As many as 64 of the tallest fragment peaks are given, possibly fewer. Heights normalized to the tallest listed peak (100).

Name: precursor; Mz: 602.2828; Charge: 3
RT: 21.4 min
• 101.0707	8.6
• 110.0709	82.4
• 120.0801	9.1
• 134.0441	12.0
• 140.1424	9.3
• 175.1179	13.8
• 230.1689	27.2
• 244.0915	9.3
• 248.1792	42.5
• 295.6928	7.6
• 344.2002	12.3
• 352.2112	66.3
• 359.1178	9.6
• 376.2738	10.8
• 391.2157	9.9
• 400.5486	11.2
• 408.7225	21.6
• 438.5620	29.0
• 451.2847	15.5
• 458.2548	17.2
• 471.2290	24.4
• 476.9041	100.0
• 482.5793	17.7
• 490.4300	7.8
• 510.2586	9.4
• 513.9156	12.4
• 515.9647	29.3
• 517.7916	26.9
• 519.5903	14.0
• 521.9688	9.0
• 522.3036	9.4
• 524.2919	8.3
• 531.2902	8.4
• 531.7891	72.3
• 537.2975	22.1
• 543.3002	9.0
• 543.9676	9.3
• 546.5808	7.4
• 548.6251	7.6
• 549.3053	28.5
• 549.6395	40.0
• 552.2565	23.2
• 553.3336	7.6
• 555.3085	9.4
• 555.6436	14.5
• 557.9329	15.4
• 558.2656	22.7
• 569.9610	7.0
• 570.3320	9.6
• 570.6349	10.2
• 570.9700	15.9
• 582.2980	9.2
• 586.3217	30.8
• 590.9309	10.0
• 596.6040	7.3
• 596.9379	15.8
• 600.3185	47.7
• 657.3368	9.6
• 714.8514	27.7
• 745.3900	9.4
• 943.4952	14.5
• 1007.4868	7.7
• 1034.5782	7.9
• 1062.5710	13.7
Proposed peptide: [+229.1629]-SVRDEVFHNDQDD, probability 0.99
Elemental formula: C72[13C]4H114N21[15N]O29
Monoisotopic mass: 1803.8227 Da
Share of listed intensity explained: 31%
Bonds covered: 8 of 12
Observed mass: 1803.827 Da
Specificity: one end was not made by the enzyme
Order taken from the database: S1-D4, Q11-D12
Explained peaks: 134.0441 (y1), 344.2002 (b4²⁺), 408.7225 (b5²⁺), 458.2548 (b6²⁺), 1062.5710 (b7), 531.7891 (b7²⁺), 600.3185 (b8²⁺), 657.3368 (b9²⁺), 714.8514 (b10²⁺), 359.1178 (y3-H2O), 1034.5782 (a7), 596.6040 (parent-NH3³⁺), 101.0707 (imm Q), 110.0709 (imm H), 120.0801 (imm F), 230.1689 (cleaved tag)

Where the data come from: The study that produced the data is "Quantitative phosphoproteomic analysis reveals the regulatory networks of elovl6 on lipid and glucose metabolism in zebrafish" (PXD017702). Sample species: Danio rerio. Sample details: material: liver; extract: IMAC phosphopeptide enrichment; tmt mix: wild type and elovl6 knockout livers. Enzymatic digestion was performed using trypsin. Instrument and fragmentation method: Q Exactive Plus, HCD.